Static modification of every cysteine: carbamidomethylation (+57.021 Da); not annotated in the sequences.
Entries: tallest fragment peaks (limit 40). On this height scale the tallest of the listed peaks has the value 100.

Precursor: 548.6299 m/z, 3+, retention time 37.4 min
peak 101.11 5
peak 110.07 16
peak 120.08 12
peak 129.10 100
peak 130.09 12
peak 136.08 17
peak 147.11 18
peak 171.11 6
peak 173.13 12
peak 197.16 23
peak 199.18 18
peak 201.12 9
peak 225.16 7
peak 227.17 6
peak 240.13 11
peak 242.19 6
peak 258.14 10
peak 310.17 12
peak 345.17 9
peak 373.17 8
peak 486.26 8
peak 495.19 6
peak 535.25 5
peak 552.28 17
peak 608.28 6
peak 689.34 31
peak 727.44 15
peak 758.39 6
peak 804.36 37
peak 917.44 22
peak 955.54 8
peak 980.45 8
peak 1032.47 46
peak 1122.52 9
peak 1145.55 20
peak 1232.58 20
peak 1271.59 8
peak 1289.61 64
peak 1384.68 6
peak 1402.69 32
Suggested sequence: KLLGSLDIDHNQYK, 99%
Modifications: none
Matched intensity: 91%
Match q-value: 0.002
Measured neutral mass: 1642.868 Da
Specificity: one end was not made by the enzyme
Order taken from the database: N11-Q12
Assigned peaks:
mz,ion
101.11,a1
110.07,immonium H
129.10,y1-H2O
130.09,y1-NH3
136.08,immonium Y
147.11,y1
171.11,internal LG
173.13,internal SL-CO
199.18,internal LL-CO
201.12,internal SL
225.16,b2-NH3
227.17,internal LL
240.13,internal LGS-H2O
242.19,b2
258.14,internal LGS
310.17,y2
345.17,y5^2+
373.17,internal GSLD
495.19,internal DHNQ
535.25,y4-NH3
552.28,y4
608.28,y10-NH3^2+
689.34,y5
727.44,b7
758.39,y13^2+
804.36,y6
917.44,y7
955.54,b9
1032.47,y8
1145.55,y9
1232.58,y10
1271.59,y11-H2O
1289.61,y11
1384.68,y12-H2O
1402.69,y12

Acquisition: organism=Mus musculus. The sample: material: heart. Digestion was done with trypsin. Measurements were performed with Q Exactive as the instrument.